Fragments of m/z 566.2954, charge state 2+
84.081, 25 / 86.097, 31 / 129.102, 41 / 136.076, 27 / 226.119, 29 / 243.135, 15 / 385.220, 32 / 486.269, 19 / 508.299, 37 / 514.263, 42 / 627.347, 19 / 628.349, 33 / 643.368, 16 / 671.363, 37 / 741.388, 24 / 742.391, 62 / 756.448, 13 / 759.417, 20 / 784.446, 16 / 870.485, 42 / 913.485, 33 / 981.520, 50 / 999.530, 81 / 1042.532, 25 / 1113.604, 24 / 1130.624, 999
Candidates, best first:
1) RLTHYIEEA (90%)
Modifications: none | Chemical formula: C50H78N14O16 | Precursor mass error: +3.7 ppm | Explained intensity: 13% | Measured neutral mass: 1130.576 Da | Residues the ladder does not order: R1-H4
What each peak is: 86.10 (immonium L/I), 136.08 (immonium Y), 508.30 (b4+), 643.37 (a5+), 671.36 (b5+), 756.45 (a6+), 784.45 (b6+), 913.49 (b7+), 1042.53 (b8+)
Likely co-fragmented peptide: RIDEINKEL (2+, m/z 565.32): 385.22 (b3+), 514.26 (b4+), 627.35 (b5+), 741.39 (b6+)

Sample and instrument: Sample from Homo sapiens. Experimental condition: run type: fraction series; strain: SK-N-MC expressing HLA-A*02:01; material: cells; health: Ewing sarcoma; treatment: untreated; extract: HLA class I peptides (bb7.2 immunoprecipitation); fraction: 6. No protease step here; the peptides were measured undigested. Source instrument: Orbitrap Fusion.